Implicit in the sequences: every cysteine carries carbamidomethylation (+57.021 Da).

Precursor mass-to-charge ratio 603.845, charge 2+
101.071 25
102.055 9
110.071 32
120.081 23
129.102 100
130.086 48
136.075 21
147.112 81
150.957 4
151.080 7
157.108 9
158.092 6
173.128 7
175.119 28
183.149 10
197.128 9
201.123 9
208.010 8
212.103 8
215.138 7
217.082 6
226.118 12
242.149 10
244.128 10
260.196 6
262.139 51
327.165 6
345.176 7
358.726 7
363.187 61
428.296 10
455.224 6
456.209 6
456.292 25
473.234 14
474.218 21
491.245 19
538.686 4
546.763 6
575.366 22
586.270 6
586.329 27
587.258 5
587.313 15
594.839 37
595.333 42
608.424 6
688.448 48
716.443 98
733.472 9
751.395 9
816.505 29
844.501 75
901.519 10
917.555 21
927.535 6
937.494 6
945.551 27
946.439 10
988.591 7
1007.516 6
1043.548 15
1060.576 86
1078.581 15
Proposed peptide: RISVFIQTDK
Match probability: 99%
Mods: none | Chemical formula: C54H91N15O16 | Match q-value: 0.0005 | Neutral mass: 1205.675 Da | Residues the ladder does not order: R1-I2, S3-V4, F5-I6
Assigned peaks: {"101.07": "immonium Q", "120.08": "immonium F", "129.10": "y1-H2O", "130.09": "y1-NH3", "147.11": "y1", "173.13": "IS-CO internal", "201.12": "IS internal", "217.08": "TD internal", "242.15": "IQ internal", "244.13": "y2-H2O", "262.14": "y2", "345.18": "y3-H2O", "358.73": "b6^2+", "363.19": "y3", "428.30": "a4", "456.29": "b4", "473.23": "y4-H2O", "474.22": "y4-NH3", "491.25": "y4", "586.33": "b5-NH3", "594.84": "p-H2O^2+", "595.33": "p-NH3^2+", "688.45": "a6", "716.44": "b6", "751.40": "y6", "816.51": "a7", "844.50": "b7", "917.56": "a8", "927.54": "b8-H2O", "937.49": "y8", "945.55": "b8", "1043.55": "b9-NH3", "1060.58": "b9"}

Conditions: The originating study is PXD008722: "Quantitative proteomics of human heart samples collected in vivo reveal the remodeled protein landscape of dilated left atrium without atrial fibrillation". The biological material was derived from Homo sapiens. Digestion: trypsin. Which instrument and fragmentation? Q Exactive and HCD.